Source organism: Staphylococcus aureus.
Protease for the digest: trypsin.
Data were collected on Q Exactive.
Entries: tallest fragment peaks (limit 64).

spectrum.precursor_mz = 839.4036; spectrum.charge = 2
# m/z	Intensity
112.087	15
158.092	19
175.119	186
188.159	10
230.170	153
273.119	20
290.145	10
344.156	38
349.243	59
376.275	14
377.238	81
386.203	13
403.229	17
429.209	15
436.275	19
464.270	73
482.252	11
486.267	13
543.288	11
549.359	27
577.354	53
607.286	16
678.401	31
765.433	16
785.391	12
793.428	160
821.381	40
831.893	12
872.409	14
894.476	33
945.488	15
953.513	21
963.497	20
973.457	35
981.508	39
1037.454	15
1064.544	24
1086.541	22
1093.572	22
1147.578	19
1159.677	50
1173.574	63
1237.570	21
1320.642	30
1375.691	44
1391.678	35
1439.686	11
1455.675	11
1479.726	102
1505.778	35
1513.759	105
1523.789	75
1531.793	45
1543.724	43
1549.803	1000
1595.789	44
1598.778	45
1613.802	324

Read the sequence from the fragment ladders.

The precursor has m/z 839.4036 and charge 2+, which gives a neutral mass of 1676.793 Da.

From a start of water plus a proton (19.018), the y ions read from the C-terminal end:
y1 175.119: +156.101 = R
y2 290.145: +115.026 = D
y3 403.229: +113.084 = L/I
Difference between MH+ and the last y ion: 1274.57 = an unassigned stretch

b series (read from the N-terminus; start 1.007, a proton):
b1 377.238: +376.231 = F with the terminal +229.16
b2 464.270: +87.032 = S
b3 577.354: +113.084 = L/I
b4 678.401: +101.047 = T
b5 793.428: +115.027 = D
b6 894.476: +101.048 = T
b7 981.508: +87.032 = S

Across the two ladders, b 981.508 to the complement of y 403.229: 294.07 = maybe M(+15.99) + M(+15.99)

Sequence with mass gaps: [+229.1629]-FSLTDTS<gap 294.07>LDR. Read L as L or I.

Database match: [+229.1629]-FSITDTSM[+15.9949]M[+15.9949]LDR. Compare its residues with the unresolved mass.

294.07: M[+15.9949]M[+15.9949], 294.071 by calculation
The whole peptide comes to 1676.795 Da, against 1676.793 measured.

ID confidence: near certain
Explained peaks: 112.087 imm(R-NH3), 158.092 y1-NH3, 175.119 y1, 230.170 cleaved tag, 273.119 y2-NH3, 290.145 y2, 349.243 a1, 377.238 b1, 386.203 y3-NH3, 403.229 y3, 436.275 a2, 464.270 b2, 486.267 y4-CH4SO, 549.359 a3, 577.354 b3, 678.401 b4, 765.433 a5, 793.428 b5, 821.381 y7-CH4SO, 894.476 b6, 953.513 a7, 963.497 b7-H2O, 981.508 b7, 1037.454 y9-CH4SO, 1064.544 b8-CH4SO, 1237.570 y11-CH4SO, 1439.686 b11-CH4SO